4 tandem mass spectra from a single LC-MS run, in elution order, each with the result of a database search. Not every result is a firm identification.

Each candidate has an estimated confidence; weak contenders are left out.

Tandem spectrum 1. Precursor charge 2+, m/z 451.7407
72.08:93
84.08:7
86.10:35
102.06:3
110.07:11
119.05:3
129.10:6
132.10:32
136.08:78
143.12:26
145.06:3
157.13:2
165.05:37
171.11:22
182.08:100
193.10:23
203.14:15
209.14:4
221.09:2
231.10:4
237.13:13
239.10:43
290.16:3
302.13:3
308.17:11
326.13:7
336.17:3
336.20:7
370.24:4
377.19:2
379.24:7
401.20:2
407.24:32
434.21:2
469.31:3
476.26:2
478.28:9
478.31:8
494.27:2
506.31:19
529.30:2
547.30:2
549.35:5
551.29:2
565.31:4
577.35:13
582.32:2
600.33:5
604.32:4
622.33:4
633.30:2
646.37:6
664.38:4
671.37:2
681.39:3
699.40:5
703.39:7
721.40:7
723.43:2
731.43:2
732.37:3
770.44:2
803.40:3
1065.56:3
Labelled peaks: 239.10 (y2), 326.13 (y3), 732.37 (y7), 803.40 (y8), 171.11 (b2), 308.17 (b3), 478.28 (b5), 577.35 (b6), 664.38 (b7), 221.09 (y2-H2O), 290.16 (b3-H2O), 646.37 (b7-H2O), 143.12 (a2), 549.35 (a6), 407.24 (int. HGIV), 72.08 (imm(V)), 86.10 (imm(L/I)), 110.07 (imm(H)), 136.08 (imm(Y))
Best candidate: VAHGIVSYG (90%)
Formula: C41H63N11O12
Bonds covered: 6 of 8
Organism: Homo sapiens
Precursor neutral mass: 901.467 Da
Order taken from the database: G4-I5, Y8-G9

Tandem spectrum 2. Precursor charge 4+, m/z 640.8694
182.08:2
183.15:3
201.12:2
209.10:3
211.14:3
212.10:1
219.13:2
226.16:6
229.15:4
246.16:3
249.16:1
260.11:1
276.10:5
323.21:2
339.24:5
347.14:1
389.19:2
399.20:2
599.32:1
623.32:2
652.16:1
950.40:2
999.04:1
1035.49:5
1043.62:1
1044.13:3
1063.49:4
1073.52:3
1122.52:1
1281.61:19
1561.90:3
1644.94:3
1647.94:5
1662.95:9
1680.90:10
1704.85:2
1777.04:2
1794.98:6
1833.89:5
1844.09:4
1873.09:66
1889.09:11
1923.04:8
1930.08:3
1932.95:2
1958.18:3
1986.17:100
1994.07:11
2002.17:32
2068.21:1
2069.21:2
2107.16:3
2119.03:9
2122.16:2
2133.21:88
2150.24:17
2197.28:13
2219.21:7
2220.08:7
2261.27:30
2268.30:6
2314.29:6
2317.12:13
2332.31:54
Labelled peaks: 229.15 (y2), 211.14 (b2), 339.24 (b3), 1561.90 (b14), 1662.95 (b15), 1873.09 (b17), 1986.17 (b18), 2133.21 (b19), 2261.27 (b20), 2332.31 (b21), 2107.16 (y19-H2O), 1644.94 (b15-H2O), 2069.21 (b19-CH4SO), 2197.28 (b20-CH4SO), 2268.30 (b21-CH4SO), 2314.29 (b21-H2O), 183.15 (a2), 1958.18 (a18), 226.16 (int. PK), 276.10 (int. M(+15.99)Q), 323.21 (int. PKP), 347.14 (int. M(+15.99)QA), 389.19 (int. LM(+15.99)Q), 599.32 (int. PLLM(+15.99)Q)
Best candidate: LPKPPKPVSKMRMATPLLM(+15.99)QALP (85%)
Formula: C116H202N30O28S3
Bonds covered: 9 of 22
Organism: Homo sapiens
Precursor neutral mass: 2559.448 Da
Order taken from the database: L1-P2, P4-A14, P16-L17, L22-P23

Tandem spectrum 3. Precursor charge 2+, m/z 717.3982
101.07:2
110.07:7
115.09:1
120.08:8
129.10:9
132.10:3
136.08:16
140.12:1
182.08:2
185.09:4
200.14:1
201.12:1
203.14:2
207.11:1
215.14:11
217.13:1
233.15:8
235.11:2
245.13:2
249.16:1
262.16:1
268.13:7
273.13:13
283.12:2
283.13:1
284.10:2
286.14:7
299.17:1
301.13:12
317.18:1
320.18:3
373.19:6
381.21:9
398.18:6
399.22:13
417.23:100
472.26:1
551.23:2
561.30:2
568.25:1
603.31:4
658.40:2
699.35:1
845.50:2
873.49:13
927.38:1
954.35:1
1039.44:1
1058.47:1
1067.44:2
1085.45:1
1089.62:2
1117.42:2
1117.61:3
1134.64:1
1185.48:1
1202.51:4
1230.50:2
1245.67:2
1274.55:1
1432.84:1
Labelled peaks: 317.18 (y3), 561.30 (y5), 658.40 (b5), 873.49 (b7), 1117.61 (b9), 1245.67 (b10), 299.17 (y3-H2O), 845.50 (a7), 1089.62 (a9), 101.07 (imm(Q)), 120.08 (imm(F))
Best candidate: IQRFLSQPFQVA (80%)
Precursor neutral mass: 1432.782 Da

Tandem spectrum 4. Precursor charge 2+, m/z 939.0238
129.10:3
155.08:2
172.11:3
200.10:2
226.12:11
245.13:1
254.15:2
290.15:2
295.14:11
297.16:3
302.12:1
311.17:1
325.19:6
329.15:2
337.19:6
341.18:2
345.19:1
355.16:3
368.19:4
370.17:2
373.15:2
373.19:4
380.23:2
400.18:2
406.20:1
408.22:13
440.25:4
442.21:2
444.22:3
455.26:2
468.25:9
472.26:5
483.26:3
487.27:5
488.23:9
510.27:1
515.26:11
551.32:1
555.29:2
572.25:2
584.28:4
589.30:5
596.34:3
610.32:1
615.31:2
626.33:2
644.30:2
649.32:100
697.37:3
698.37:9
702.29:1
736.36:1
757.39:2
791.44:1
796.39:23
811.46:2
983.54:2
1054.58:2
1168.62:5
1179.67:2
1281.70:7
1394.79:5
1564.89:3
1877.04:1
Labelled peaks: 488.23 (y4), 698.37 (y6), 811.46 (y7), 983.54 (y9), 1054.58 (y10), 1168.62 (y11), 1281.70 (y12), 1394.79 (y13), 1564.89 (y15), 370.17 (b4), 483.26 (b5), 596.34 (b6), 1179.67 (b12), 295.14 (b3-H2O), 455.26 (a5), 1877.04 (precursor)
Best candidate: SPQGLILNATALPLPDKE (99%)
Formula: C84H141N21O27
Bonds covered: 10 of 17
Organism: Homo sapiens
Precursor neutral mass: 1876.033 Da
Order taken from the database: S1-Q3, T10-A11, P13-L14, P15-E18

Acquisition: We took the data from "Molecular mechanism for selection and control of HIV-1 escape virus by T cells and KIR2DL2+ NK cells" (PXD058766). Species listed for the study: Homo sapiens and Human immunodeficiency virus 1. Sample conditions: strain: CD4.221-C*12:02; material: B lymphoblastoid cells; treatment: HIV-1 NL4-3 PolV472A infection; genotype: virus Pol V472A mutant; time: 3 days post infection; extract: HLA class I peptides (W6/32 immunoprecipitation); fraction: even fraction pool. There was no protease digestion in this experiment. The peptides were measured on Q Exactive HF.